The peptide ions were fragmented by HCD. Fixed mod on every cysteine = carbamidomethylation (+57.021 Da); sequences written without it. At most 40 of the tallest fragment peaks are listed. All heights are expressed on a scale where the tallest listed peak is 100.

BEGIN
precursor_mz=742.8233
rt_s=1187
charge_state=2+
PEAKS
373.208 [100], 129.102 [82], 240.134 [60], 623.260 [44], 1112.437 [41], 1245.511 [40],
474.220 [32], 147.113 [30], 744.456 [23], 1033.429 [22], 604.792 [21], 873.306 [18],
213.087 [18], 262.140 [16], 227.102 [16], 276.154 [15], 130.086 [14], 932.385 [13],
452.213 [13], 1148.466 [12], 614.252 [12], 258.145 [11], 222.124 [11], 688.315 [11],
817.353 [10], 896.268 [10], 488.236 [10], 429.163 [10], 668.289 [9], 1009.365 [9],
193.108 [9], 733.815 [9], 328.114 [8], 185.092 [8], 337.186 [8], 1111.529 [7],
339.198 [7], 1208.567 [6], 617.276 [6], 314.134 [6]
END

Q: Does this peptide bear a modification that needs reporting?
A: Yes, the peptide is modified: cyclisation to pyroglutamate on the N-terminus.

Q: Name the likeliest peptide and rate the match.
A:
#1 [Gln->pyro-Glu]-QKPDTDEAEDPEK (prob. 0.99)

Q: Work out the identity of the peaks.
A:
m/z 147.113: y1
m/z 276.154: y2
m/z 373.208: y3
m/z 488.236: y4
m/z 617.276: y5
m/z 688.315: y6
m/z 817.353: y7
m/z 932.385: y8
m/z 1033.429: y9
m/z 1148.466: y10
m/z 1245.511: y11
m/z 623.260: y11 2+
m/z 240.134: b2
m/z 337.186: b3
m/z 452.213: b4
m/z 668.289: b6
m/z 1112.437: b10
m/z 129.102: y1-H2O
m/z 130.086: y1-NH3
m/z 258.145: y2-H2O
m/z 614.252: y11-H2O 2+
m/z 222.124: b2-H2O
m/z 733.815: prec-H2O 2+
m/z 185.092: PD-CO internal
m/z 213.087: PD internal
m/z 227.102: PE internal
m/z 314.134: PDT internal
m/z 429.163: PDTD internal

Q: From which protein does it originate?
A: Probable ATP-dependent RNA helicase DDX23 (DDX23, Q9BUQ8), residues 575 to 587.